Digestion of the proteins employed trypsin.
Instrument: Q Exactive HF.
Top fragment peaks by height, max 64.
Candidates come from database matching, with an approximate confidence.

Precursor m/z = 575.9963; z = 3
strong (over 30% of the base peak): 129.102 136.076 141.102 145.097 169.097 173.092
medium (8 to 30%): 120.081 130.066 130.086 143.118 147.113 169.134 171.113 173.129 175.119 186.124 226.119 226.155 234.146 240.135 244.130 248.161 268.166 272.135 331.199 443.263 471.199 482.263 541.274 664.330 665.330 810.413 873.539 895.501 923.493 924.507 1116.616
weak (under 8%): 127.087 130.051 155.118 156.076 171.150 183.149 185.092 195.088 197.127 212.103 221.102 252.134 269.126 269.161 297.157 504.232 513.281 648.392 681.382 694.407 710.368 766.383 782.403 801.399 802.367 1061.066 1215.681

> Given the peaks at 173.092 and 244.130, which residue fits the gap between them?
The residue matching the gap of 71.038 is alanine (A), residue mass 71.037.

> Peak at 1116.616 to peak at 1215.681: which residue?
The gap is 99.065, which matches valine (V), residue mass 99.068.

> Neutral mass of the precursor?
The m/z less the proton mass (1.00728), all multiplied by 3, is 1724.967 Da.

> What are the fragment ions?
y1-H2O 129.102, y1-NH3 130.086, a2 145.097, y1 147.113, b2 173.092, b3-H2O 226.119, internal AAP 240.135, b3 244.130, y2 248.161, internal PAV 268.166, y3-H2O 331.199, internal PAVVD 482.263, y6 648.392, y8 873.539, y10 1116.616, y11 1215.681

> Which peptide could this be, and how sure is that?
TAAPAVVDQPKVLSTTK
Confidence: 0.99
Runners-up: none found

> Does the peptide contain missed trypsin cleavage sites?
1 in total, after K11.

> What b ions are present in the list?
b2 and b3.

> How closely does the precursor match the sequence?
The computed m/z is 575.9964; the error is therefore -0.1 ppm.

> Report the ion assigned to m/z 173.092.
m/z 173.092 represents b2, namely the first 2 residues (TA), charge 1+.